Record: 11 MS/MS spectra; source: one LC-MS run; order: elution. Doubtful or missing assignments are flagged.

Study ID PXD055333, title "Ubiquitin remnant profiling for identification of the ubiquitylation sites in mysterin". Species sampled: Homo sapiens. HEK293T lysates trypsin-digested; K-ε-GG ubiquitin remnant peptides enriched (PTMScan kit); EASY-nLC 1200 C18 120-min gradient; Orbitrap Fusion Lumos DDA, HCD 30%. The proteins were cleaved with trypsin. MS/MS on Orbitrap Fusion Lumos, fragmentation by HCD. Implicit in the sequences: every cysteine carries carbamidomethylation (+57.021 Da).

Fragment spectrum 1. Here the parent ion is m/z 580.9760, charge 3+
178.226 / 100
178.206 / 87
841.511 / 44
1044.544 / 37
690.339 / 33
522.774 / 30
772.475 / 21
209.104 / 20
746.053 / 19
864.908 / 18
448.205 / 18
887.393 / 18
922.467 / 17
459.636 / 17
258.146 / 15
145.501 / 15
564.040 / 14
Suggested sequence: EKPQTLPSAVK[+114.0429]GDEK, 90%
Marked peaks:
178.226 / 100 ?
178.206 / 87 ?
841.511 / 44 ?
1044.544 / 37 y9+
690.339 / 33 y5+
522.774 / 30 y9++
772.475 / 21 ?
209.104 / 20 ?
746.053 / 19 ?
864.908 / 18 ?
448.205 / 18 y4+
887.393 / 18 ?
922.467 / 17 ?
459.636 / 17 ?
258.146 / 15 b2+
145.501 / 15 ?
564.040 / 14 ?

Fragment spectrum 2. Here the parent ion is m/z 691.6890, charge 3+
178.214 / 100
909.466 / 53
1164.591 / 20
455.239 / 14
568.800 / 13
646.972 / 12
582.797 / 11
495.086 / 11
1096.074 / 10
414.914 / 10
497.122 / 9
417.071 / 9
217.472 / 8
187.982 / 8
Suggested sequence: KGVHQK[+114.0429]EGWPSSAYGVTK, 30% / K[+114.0429]GVHQKEGWPSSAYGVTK, 25% / none of these, 45%
The doubt is over which residue is modified.
Marked peaks, taking the likeliest candidate:
178.214 / 100 ?
909.466 / 53 y9+
1164.591 / 20 b9+
455.239 / 14 y9++
568.800 / 13 ?
646.972 / 12 ?
582.797 / 11 b9++
495.086 / 11 ?
1096.074 / 10 ?
414.914 / 10 ?
497.122 / 9 ?
417.071 / 9 ?
217.472 / 8 ?
187.982 / 8 ?

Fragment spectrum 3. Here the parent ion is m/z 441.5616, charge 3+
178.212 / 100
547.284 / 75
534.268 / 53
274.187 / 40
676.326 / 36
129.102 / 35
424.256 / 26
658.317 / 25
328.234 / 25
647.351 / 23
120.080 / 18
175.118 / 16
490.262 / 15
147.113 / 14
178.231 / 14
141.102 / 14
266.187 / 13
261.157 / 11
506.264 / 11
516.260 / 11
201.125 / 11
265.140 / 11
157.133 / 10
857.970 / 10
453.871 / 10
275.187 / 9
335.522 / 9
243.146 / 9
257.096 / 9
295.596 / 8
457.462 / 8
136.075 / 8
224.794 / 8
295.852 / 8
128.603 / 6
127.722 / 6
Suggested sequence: K[+114.0429]GSFLEGSEVR, 99%
Marked peaks:
178.212 / 100 ?
547.284 / 75 y5+
534.268 / 53 b4+
274.187 / 40 y2+
676.326 / 36 y6+
129.102 / 35 ?
424.256 / 26 ?
658.317 / 25 y6-H2O+
328.234 / 25 ?
647.351 / 23 b5+
120.080 / 18 imm F
175.118 / 16 y1+
490.262 / 15 y4+
147.113 / 14 ?
178.231 / 14 ?
141.102 / 14 ?
266.187 / 13 ?
261.157 / 11 ?
506.264 / 11 ?
516.260 / 11 b4-H2O+
201.125 / 11 ?
265.140 / 11 y5-H2O++
157.133 / 10 ?
857.970 / 10 ?
453.871 / 10 ?
275.187 / 9 ?
335.522 / 9 ?
243.146 / 9 ?
257.096 / 9 ?
295.596 / 8 ?
457.462 / 8 ?
136.075 / 8 ?
224.794 / 8 ?
295.852 / 8 ?
128.603 / 6 ?
127.722 / 6 ?

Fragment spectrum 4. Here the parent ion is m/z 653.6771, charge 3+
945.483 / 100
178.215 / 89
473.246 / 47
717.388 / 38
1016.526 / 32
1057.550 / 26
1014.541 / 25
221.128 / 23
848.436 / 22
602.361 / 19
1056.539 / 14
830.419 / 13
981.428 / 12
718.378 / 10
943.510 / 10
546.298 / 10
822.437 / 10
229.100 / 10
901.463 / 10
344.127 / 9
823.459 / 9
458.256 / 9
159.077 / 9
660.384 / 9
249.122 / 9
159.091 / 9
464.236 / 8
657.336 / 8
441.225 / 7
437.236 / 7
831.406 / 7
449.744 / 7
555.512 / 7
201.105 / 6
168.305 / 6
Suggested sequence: TGAMK[+114.0429]NLLAPMDTVLNR, 90%
Marked peaks:
945.483 / 100 y8+
178.215 / 89 ?
473.246 / 47 y8++
717.388 / 38 y6+
1016.526 / 32 y9+
1057.550 / 26 ?
1014.541 / 25 b9+
221.128 / 23 ?
848.436 / 22 y7+
602.361 / 19 y5+
1056.539 / 14 ?
830.419 / 13 b7+
981.428 / 12 ?
718.378 / 10 ?
943.510 / 10 b8+
546.298 / 10 ?
822.437 / 10 ?
229.100 / 10 PM internal
901.463 / 10 ?
344.127 / 9 PMD internal
823.459 / 9 ?
458.256 / 9 ?
159.077 / 9 b2+
660.384 / 9 ?
249.122 / 9 ?
159.091 / 9 ?
464.236 / 8 y8-H2O++
657.336 / 8 ?
441.225 / 7 ?
437.236 / 7 ?
831.406 / 7 y7-NH3+
449.744 / 7 ?
555.512 / 7 ?
201.105 / 6 PM-CO internal
168.305 / 6 ?

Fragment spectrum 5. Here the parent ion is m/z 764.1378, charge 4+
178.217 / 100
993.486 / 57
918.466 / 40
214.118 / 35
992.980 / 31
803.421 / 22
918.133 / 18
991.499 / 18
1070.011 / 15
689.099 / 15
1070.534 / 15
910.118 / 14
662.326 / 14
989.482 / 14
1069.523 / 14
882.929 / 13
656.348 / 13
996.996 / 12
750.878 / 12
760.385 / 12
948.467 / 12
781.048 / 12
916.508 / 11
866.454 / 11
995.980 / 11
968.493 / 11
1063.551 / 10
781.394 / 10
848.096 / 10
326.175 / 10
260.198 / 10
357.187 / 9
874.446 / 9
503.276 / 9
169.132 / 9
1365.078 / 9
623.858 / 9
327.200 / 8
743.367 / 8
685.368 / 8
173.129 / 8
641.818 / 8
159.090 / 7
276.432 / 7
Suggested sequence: VNLWSINK[+114.0429]PNCIMSLTGHTSPVESVR, 90%
Marked peaks:
178.217 / 100 ?
993.486 / 57 b16++
918.466 / 40 ?
214.118 / 35 b2+
992.980 / 31 y18++
803.421 / 22 ?
918.133 / 18 ?
991.499 / 18 ?
1070.011 / 15 ?
689.099 / 15 ?
1070.534 / 15 ?
910.118 / 14 ?
662.326 / 14 y18+++
989.482 / 14 ?
1069.523 / 14 ?
882.929 / 13 ?
656.348 / 13 ?
996.996 / 12 ?
750.878 / 12 y14++
760.385 / 12 ?
948.467 / 12 ?
781.048 / 12 y20+++
916.508 / 11 ?
866.454 / 11 ?
995.980 / 11 ?
968.493 / 11 ?
1063.551 / 10 ?
781.394 / 10 ?
848.096 / 10 ?
326.175 / 10 ?
260.198 / 10 ?
357.187 / 9 ?
874.446 / 9 y8+
503.276 / 9 ?
169.132 / 9 ?
1365.078 / 9 ?
623.858 / 9 ?
327.200 / 8 b3+
743.367 / 8 ?
685.368 / 8 y13++
173.129 / 8 ?
641.818 / 8 ?
159.090 / 7 imm W
276.432 / 7 ?

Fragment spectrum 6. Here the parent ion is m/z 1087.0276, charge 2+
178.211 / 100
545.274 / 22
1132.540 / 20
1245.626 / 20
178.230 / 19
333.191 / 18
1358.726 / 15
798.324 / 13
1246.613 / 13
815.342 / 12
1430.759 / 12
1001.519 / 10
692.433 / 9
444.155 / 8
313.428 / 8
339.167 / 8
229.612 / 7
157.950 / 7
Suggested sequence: ENLEEEAIIMK[+114.0429]DVPDWK, 90%
Marked peaks:
178.211 / 100 ?
545.274 / 22 y4+
1132.540 / 20 y8+
1245.626 / 20 y9+
178.230 / 19 ?
333.191 / 18 y2+
1358.726 / 15 y10+
798.324 / 13 b7-NH3+
1246.613 / 13 ?
815.342 / 12 b7+
1430.759 / 12 ?
1001.519 / 10 y7+
692.433 / 9 ?
444.155 / 8 ?
313.428 / 8 ?
339.167 / 8 b3-H2O+
229.612 / 7 ?
157.950 / 7 ?

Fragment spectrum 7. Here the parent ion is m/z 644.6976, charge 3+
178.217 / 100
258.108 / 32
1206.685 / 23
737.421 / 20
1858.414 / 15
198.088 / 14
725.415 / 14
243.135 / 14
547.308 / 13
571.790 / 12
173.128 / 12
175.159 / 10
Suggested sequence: AGEIIEIINK[+114.0429]AGFTITK, 90%
Marked peaks:
178.217 / 100 ?
258.108 / 32 b3+
1206.685 / 23 y10+
737.421 / 20 y7+
1858.414 / 15 ?
198.088 / 14 ?
725.415 / 14 ?
243.135 / 14 ?
547.308 / 13 y9++
571.790 / 12 ?
173.128 / 12 ?
175.159 / 10 ?

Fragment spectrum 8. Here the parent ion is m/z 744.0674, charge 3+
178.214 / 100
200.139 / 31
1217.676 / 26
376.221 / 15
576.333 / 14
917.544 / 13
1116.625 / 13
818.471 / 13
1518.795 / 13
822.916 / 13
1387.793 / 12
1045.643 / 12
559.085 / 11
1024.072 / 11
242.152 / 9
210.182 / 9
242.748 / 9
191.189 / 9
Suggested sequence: NLQEQVMAVTAQVK[+114.0429]SLTQK, 90%
Marked peaks:
178.214 / 100 ?
200.139 / 31 a2+
1217.676 / 26 y10+
376.221 / 15 y3+
576.333 / 14 y5+
917.544 / 13 y7+
1116.625 / 13 y9+
818.471 / 13 y6+
1518.795 / 13 ?
822.916 / 13 ?
1387.793 / 12 y12+
1045.643 / 12 ?
559.085 / 11 ?
1024.072 / 11 ?
242.152 / 9 LQ internal
210.182 / 9 ?
242.748 / 9 ?
191.189 / 9 ?

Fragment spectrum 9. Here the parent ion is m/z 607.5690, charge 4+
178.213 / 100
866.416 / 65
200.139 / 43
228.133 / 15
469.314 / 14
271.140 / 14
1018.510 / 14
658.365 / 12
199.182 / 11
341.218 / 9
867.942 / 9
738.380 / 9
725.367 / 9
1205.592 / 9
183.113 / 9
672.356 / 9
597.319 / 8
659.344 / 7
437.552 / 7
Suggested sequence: NLILK[+114.0429]PGGSLDGMDMLHNFLK, 90%
Marked peaks:
178.213 / 100 ?
866.416 / 65 y16++
200.139 / 43 a2+
228.133 / 15 b2+
469.314 / 14 ILK[+114.0429] internal
271.140 / 14 ?
1018.510 / 14 ?
658.365 / 12 y5+
199.182 / 11 ?
341.218 / 9 b3+
867.942 / 9 ?
738.380 / 9 ?
725.367 / 9 ?
1205.592 / 9 y10+
183.113 / 9 ?
672.356 / 9 ?
597.319 / 8 ?
659.344 / 7 ?
437.552 / 7 ?

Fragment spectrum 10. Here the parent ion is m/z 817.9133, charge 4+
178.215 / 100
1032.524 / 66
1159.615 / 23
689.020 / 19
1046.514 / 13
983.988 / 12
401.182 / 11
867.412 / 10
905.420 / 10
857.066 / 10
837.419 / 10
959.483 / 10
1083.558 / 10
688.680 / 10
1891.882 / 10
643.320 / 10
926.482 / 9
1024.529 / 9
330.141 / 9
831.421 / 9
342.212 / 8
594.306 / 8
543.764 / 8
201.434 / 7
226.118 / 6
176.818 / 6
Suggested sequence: [-17.0265]-QAFAK[+114.0429]VFNTTPDDLDLHVIYDVSHNIAK, 90%
Marked peaks:
178.215 / 100 ?
1032.524 / 66 y18++
1159.615 / 23 y10+
689.020 / 19 y18+++ M+1
1046.514 / 13 y9+
983.988 / 12 y17++
401.182 / 11 b4+
867.412 / 10 b22+++
905.420 / 10 ?
857.066 / 10 ?
837.419 / 10 ?
959.483 / 10 ?
1083.558 / 10 ?
688.680 / 10 y18+++
1891.882 / 10 ?
643.320 / 10 b5+
926.482 / 9 y16++
1024.529 / 9 ?
330.141 / 9 b3+
831.421 / 9 ?
342.212 / 8 K[+114.0429]V internal
594.306 / 8 b10-H2O++
543.764 / 8 b9-H2O++
201.434 / 7 ?
226.118 / 6 ?
176.818 / 6 ?

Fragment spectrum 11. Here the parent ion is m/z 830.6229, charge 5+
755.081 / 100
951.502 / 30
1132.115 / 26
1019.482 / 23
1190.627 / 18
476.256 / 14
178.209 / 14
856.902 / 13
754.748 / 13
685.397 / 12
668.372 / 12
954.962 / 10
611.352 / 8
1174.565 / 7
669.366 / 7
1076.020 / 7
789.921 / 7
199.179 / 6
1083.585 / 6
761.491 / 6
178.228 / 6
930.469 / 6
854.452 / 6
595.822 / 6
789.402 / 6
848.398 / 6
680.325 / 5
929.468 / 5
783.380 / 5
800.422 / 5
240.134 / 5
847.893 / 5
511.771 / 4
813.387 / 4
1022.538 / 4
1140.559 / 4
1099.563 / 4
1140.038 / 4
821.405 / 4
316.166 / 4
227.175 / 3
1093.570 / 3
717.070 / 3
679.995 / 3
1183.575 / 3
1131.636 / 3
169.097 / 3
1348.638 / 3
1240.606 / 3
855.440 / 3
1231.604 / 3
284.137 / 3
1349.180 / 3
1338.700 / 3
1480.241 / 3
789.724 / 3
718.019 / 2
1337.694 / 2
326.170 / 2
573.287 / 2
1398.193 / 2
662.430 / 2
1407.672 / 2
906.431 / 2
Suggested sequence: VFEK[+114.0429]HDQDRDGALSPVELQSLFSVFPAAPWGPELPR, 90%
Marked peaks:
755.081 / 100 ?
951.502 / 30 y8+
1132.115 / 26 ?
1019.482 / 23 b17++
1190.627 / 18 y11+
476.256 / 14 y8++
178.209 / 14 ?
856.902 / 13 b14++
754.748 / 13 ?
685.397 / 12 ?
668.372 / 12 y6+
954.962 / 10 b16++
611.352 / 8 y5+
1174.565 / 7 b20-H2O++
669.366 / 7 y12++
1076.020 / 7 b18++
789.921 / 7 ?
199.179 / 6 ?
1083.585 / 6 ?
761.491 / 6 ?
178.228 / 6 ?
930.469 / 6 ?
854.452 / 6 y7+
595.822 / 6 y11++
789.402 / 6 ?
848.398 / 6 b14-NH3++
680.325 / 5 b17+++ M+1
929.468 / 5 ?
783.380 / 5 ?
800.422 / 5 ?
240.134 / 5 PAA internal
847.893 / 5 b14-H2O++
511.771 / 4 y9++
813.387 / 4 b13++
1022.538 / 4 y9+
1140.559 / 4 ?
1099.563 / 4 ?
1140.038 / 4 b19++
821.405 / 4 ?
316.166 / 4 FPA internal
227.175 / 3 ?
1093.570 / 3 y10+
717.070 / 3 ?
679.995 / 3 b17+++
1183.575 / 3 b20++
1131.636 / 3 ?
169.097 / 3 PA internal
1348.638 / 3 b23-NH3++
1240.606 / 3 ?
855.440 / 3 ?
1231.604 / 3 b21-NH3++
284.137 / 3 PW internal
1349.180 / 3 ?
1338.700 / 3 y12+ M+1
1480.241 / 3 b25++
789.724 / 3 ?
718.019 / 2 ?
1337.694 / 2 y12+
326.170 / 2 y6-NH3++
573.287 / 2 ?
1398.193 / 2 b24-NH3++
662.430 / 2 ?
1407.672 / 2 ?
906.431 / 2 ?